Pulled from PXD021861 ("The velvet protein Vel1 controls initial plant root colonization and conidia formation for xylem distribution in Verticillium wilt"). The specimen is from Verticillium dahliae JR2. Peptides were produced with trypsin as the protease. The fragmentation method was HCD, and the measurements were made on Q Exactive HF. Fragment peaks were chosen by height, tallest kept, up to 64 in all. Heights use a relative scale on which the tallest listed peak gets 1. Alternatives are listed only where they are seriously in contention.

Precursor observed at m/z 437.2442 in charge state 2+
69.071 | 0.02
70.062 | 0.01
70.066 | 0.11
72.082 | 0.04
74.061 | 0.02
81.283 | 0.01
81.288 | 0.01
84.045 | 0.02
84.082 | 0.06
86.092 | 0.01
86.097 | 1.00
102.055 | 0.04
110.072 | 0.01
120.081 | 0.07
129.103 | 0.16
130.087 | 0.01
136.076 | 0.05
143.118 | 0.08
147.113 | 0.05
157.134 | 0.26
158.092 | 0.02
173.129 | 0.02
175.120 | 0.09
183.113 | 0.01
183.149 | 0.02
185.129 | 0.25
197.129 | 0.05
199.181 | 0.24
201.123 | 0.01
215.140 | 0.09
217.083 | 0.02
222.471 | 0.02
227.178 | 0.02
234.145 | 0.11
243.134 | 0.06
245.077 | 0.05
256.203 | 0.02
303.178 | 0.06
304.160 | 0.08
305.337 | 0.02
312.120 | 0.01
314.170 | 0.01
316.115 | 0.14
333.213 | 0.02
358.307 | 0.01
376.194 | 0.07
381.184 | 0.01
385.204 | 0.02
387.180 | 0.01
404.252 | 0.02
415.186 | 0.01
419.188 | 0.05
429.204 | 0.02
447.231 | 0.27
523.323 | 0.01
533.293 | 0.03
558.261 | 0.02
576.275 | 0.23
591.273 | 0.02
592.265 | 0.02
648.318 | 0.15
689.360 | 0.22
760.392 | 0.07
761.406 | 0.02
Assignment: LALEASNR (99%)
Modifications: none
Elemental formula: C36H64N12O13
Theoretical neutral mass: 872.4716 Da
Precursor mass error: +2.6 ppm
Matched intensity: 57%
Backbone bonds with an ion: 6 of 7
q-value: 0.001
Source protein: asparagine synthase (glutamine-hydrolyzing) (BJF96_g2587, A0A2J8E0F2)
Location: 258-265
Protein's organism: Verticillium dahliae
Residues whose order the peaks leave open: S6-N7
Identified fragments: y1 +R at 175.120, y3 +SN at 376.194, y4 +A at 447.231, y5 +E at 576.275, y6 +L at 689.360, y7 +A at 760.392, b2 +LA at 185.129, y1-NH3 at 158.092, y5-H2O at 558.261, a2 at 157.134, LE-CO internal at 215.140, LE internal at 243.134, ALE internal at 314.170, immonium E-H2O at 84.045, immonium L/I at 86.097, immonium E at 102.055